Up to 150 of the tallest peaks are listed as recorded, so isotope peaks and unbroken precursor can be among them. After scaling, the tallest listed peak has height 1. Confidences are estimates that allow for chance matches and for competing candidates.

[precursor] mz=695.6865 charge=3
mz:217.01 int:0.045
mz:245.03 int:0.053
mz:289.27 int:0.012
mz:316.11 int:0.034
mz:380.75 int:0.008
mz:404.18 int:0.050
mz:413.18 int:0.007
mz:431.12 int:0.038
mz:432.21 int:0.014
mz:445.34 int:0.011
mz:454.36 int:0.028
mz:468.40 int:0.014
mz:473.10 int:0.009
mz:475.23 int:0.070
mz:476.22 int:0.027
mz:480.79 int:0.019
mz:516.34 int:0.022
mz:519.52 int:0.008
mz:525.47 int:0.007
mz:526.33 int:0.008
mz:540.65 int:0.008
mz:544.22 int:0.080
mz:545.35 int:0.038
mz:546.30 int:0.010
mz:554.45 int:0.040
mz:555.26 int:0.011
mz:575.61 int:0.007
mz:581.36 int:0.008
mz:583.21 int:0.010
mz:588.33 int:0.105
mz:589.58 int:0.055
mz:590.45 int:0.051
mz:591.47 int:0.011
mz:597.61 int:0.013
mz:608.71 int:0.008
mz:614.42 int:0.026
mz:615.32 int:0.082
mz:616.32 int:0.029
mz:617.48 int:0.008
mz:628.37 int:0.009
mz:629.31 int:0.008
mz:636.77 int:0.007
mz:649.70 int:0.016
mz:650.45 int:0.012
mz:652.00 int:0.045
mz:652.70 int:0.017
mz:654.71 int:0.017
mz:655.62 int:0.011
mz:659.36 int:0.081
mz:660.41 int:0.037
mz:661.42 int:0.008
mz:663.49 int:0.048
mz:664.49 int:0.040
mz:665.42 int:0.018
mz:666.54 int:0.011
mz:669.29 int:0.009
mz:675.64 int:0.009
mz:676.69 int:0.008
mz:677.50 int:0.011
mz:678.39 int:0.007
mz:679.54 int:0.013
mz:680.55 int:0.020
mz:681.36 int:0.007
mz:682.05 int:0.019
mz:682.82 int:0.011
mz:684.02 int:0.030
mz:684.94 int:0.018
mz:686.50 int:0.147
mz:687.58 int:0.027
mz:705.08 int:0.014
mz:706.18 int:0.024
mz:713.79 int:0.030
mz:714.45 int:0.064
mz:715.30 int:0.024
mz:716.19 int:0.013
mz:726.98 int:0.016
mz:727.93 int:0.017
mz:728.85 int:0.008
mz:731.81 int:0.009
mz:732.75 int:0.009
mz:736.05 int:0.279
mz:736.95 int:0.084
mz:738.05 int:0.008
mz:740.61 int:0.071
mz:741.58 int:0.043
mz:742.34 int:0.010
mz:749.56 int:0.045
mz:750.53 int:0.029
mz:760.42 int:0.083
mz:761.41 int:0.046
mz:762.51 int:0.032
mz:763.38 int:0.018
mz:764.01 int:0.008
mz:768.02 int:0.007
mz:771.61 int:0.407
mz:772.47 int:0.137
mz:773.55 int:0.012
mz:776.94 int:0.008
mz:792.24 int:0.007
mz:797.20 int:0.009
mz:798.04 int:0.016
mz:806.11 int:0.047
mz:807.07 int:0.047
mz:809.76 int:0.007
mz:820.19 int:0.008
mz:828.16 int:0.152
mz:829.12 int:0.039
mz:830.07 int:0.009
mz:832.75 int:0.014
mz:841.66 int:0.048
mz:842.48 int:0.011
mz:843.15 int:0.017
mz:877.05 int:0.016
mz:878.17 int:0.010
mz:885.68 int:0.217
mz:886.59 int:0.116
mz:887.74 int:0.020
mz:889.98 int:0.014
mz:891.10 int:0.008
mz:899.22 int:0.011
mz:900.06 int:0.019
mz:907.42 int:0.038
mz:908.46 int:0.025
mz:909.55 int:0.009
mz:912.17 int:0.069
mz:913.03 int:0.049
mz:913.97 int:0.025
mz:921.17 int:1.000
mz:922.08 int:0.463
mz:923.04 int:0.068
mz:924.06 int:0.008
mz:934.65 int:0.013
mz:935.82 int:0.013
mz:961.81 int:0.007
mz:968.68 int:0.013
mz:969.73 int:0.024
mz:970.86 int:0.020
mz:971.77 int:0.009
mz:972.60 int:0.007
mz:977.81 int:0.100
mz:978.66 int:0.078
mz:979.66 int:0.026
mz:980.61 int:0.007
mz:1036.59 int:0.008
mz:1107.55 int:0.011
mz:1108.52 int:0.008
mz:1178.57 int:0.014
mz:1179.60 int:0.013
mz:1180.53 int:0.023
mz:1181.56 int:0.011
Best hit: MLADLAVNDAAAFTALADAAK, carrying a sodium ion in place of a proton (+21.982 Da) at an undetermined site [fairly high]
Organism: Streptococcus agalactiae; Precursor neutral mass: 2084.038 Da
Interpreted peaks: {"404.18": "y4", "475.23": "y5", "588.33": "y6", "659.36": "y7", "760.42": "y8", "907.42": "y9", "686.50": "y14++", "736.05": "y15++", "771.61": "y16++", "828.16": "y17++", "885.68": "y18++", "921.17": "y19++", "977.81": "y20++", "245.03": "b2", "316.11": "b3", "431.12": "b4", "544.22": "b5", "615.32": "b6", "714.45": "b7", "554.45": "b11++", "663.49": "b13++", "713.79": "b14++", "432.21": "b4 iso1", "476.22": "y5 iso1", "616.32": "b6 iso1", "660.41": "y7 iso1", "715.30": "b7 iso1", "761.41": "y8 iso1", "908.46": "y9 iso1"}

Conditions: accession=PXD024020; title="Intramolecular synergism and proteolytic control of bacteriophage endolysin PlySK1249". Organisms in this study: Streptococcus agalactiae FSL S3-026 and Streptococcus dysgalactiae subsp. equisimilis SK1249. For digestion, trypsin was used. Fragments were measured at unit resolution, so match them within 0.5 m/z.